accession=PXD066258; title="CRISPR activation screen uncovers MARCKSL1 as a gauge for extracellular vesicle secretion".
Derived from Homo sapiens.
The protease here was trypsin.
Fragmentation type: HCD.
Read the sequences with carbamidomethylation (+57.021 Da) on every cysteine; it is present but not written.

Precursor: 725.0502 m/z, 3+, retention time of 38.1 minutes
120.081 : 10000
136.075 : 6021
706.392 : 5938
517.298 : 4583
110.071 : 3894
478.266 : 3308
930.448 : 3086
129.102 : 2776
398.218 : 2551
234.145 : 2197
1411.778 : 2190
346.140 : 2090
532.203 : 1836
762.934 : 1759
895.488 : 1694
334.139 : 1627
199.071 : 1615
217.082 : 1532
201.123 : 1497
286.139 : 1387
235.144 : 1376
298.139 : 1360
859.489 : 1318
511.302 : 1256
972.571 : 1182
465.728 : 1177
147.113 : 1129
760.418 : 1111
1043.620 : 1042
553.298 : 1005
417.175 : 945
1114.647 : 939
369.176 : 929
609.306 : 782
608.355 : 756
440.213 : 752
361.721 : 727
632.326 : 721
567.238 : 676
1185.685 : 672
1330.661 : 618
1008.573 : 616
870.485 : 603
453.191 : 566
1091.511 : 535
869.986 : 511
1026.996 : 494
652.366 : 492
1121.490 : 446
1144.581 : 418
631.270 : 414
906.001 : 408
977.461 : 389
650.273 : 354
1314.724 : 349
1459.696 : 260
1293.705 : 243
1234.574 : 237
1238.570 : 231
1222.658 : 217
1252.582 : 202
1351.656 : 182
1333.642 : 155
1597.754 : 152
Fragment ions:
120.081  imm F
129.102  y1-H2O
147.113  y1
199.071  b2-H2O
217.082  b2
234.145  y2
286.139  int. ADV
298.139  int. PEA
334.139  int. FAD
346.140  b3-H2O
369.176  int. PEAA
417.175  b4-H2O
440.213  int. PEAAA
517.298  y5
532.203  b5-H2O
553.298  int. PEAAAL
631.270  b6-H2O
632.326  y6
706.392  y14^2
760.418  y7
762.934  y15^2
859.489  y8
869.986  y17^2
870.485  y17^2 iso1
972.571  y9
1114.647  y11
1185.685  y12
1314.724  y13
1411.778  y14
Assignment: ESFADVLPEAAALVKDPSVSK [0.99]
Mods: none
Elemental formula: C97H157N23O33
Calculated mass: 2172.1314 Da
Matched intensity: 59%
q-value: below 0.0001
Species: Homo sapiens
Measured neutral mass: 2172.129 Da